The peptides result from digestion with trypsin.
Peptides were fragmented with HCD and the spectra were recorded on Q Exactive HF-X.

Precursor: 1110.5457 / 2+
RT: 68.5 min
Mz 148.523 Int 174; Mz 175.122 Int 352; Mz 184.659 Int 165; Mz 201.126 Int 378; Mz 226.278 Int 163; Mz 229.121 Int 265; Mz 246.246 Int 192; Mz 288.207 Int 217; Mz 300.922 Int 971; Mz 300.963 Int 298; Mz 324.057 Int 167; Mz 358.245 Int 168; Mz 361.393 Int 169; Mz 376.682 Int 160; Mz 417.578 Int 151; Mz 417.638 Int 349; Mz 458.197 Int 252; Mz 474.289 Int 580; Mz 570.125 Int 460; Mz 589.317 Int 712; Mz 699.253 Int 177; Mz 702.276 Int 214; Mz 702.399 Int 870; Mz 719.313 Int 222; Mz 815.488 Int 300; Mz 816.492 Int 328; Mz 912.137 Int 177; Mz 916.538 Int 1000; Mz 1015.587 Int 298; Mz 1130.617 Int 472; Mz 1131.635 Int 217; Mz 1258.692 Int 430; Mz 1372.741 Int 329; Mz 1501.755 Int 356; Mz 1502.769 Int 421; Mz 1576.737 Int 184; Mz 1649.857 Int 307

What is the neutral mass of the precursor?
2219.077 Da [(m/z − 1.00728) × 2].

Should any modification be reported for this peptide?
Negative.

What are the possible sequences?
1. DLNDNFENQDVTILDWLR (confident)

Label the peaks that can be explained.
y1 +R at 175.12; y2 +L at 288.21; y3 +W at 474.29; y4 +D at 589.32; y5 +L at 702.40; y6 +I at 815.49; y7 +T at 916.54; y10 +QDV at 1258.69; y11 +N at 1372.74; b2 +DL at 229.12; b4 +ND at 458.20; b6 +NF at 719.31; b6-NH3 at 702.28; a2 at 201.13

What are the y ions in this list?
y1, y2, y3, y4, y5, y6, y7, y10 and y11.

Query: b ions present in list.
b2, b4 and b6.

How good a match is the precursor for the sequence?
The mass error is +12.3 ppm, as the calculated m/z is 1110.5320.